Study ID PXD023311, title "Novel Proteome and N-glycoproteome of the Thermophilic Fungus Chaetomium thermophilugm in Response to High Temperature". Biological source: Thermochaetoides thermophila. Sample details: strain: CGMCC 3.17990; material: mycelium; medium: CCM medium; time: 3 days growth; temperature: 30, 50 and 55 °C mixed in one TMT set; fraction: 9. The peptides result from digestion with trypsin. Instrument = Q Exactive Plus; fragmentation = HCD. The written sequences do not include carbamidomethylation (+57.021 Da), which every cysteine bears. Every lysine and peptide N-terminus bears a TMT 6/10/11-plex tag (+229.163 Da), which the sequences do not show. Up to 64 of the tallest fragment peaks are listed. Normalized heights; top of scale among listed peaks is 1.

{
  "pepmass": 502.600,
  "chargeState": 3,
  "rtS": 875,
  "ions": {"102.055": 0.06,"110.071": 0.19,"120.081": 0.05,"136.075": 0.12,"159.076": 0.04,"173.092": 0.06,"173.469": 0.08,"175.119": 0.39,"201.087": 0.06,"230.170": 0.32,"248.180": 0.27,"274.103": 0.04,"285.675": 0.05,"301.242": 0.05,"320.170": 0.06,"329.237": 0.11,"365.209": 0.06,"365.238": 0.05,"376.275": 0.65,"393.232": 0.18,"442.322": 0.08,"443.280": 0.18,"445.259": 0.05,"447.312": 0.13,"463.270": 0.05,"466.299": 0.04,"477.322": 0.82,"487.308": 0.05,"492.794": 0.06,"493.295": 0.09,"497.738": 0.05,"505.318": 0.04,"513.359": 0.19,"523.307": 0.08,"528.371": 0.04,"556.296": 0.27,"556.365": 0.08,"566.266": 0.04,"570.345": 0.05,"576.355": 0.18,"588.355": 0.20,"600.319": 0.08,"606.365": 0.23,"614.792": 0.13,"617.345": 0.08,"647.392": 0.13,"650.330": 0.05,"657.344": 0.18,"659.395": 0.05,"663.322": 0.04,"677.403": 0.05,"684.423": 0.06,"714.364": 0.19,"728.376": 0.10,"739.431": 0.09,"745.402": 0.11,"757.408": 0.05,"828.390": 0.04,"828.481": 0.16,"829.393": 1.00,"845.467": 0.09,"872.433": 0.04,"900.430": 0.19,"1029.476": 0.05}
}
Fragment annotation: y1 at 376.275, y2 at 477.322, y3 at 606.365, y4 at 677.403, b1 at 393.232, b2 at 556.296, b3 at 657.344, b4 at 714.364, b5 at 829.393, b6 at 900.430, b7 at 1029.476, y3-H2O at 588.355, y4-H2O at 659.395, a1 at 365.238, a6 at 872.433, int TG at 159.076, int AE-CO at 173.092, int AE at 201.087, int TGD at 274.103, imm E at 102.055, imm Y at 136.075, tag ion at 230.170
Likeliest peptide: YYTGDAETK
P(correct): 99%
Runners-up: none close
Formula: C62[13C]8H106N12[15N]2O22
Calculated mass: 1504.7815 Da
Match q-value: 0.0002
Taxon: Chaetomium thermophilum